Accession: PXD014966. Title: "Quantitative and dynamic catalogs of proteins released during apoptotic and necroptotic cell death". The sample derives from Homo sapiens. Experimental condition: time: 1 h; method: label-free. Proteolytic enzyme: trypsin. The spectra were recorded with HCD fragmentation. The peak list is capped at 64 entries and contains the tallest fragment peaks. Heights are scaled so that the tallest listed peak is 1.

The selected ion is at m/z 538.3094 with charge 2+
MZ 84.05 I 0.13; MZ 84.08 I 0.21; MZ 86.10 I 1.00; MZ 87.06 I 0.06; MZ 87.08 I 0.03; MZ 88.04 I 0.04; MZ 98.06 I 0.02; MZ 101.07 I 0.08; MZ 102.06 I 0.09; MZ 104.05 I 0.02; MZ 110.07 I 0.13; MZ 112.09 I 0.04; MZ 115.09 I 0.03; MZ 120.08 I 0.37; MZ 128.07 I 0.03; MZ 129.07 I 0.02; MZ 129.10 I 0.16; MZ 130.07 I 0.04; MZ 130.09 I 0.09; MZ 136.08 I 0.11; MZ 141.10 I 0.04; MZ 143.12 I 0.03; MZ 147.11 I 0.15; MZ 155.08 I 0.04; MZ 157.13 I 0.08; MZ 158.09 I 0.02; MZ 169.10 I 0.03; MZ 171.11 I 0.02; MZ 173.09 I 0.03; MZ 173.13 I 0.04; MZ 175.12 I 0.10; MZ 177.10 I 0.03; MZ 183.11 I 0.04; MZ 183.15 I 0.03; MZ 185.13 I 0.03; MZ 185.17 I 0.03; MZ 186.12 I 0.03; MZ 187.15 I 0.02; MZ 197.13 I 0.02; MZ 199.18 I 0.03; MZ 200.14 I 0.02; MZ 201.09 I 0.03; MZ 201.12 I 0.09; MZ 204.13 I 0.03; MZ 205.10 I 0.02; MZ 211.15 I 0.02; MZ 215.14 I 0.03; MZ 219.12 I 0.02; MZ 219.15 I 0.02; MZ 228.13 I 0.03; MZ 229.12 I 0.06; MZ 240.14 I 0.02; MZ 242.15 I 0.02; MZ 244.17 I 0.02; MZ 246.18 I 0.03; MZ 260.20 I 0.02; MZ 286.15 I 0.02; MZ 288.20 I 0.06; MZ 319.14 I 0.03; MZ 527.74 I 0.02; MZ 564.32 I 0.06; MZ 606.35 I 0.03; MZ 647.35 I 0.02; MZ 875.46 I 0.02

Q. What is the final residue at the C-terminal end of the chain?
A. K (lysine).

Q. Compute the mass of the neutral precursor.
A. 1074.604 Da [(m/z − 1.00728) × 2].

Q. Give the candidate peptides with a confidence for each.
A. LDLQFQAIK
Posterior probability: 0.95

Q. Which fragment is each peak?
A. 147.11 (y1); 260.20 (y2); 606.35 (y5); 229.12 (b2); 129.10 (y1-H2O); 130.09 (y1-NH3); 201.12 (a2); 157.13 (AI-CO internal); 185.13 (AI internal); 242.15 (LQ internal); 84.05 (Q-NH3 immonium); 84.08 (K-NH3 immonium); 86.10 (L/I immonium); 88.04 (D immonium); 101.07 (Q immonium); 120.08 (F immonium)

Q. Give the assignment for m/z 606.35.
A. The ion at m/z 606.35 is y5, corresponding to the last 5 residues (FQAIK), charge 1+.

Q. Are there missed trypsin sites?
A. No missed sites.

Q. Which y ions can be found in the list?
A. y1, y2 and y5.

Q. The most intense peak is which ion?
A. The peak at m/z 86.10 comes from L/I immonium, that is, the immonium ion of leucine or isoleucine.